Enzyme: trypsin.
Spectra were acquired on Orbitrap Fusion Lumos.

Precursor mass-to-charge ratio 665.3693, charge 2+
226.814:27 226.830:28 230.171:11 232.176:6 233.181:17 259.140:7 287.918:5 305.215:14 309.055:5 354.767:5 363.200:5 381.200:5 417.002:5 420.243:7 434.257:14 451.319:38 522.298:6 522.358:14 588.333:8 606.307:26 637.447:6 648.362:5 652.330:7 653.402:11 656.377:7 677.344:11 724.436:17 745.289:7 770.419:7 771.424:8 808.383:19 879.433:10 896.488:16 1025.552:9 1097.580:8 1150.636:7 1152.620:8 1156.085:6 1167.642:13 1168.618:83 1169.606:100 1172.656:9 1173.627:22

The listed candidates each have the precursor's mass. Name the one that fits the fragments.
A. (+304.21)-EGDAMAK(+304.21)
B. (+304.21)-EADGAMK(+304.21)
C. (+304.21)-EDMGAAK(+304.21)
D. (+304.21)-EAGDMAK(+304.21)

Select A ((+304.21)-EGDAMAK(+304.21)). The counts of b and y ions that match are 10 for A, 6 for B, 6 for C and 8 for D.

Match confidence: very high, 99%
Fragment ions: 451.319 y1; 606.307 b3; 808.383 b5; 724.436 y4; 896.488 y6; 434.257 b1; 522.358 y2; 305.215 whole tag; 677.344 b4; 653.402 y3; 879.433 b6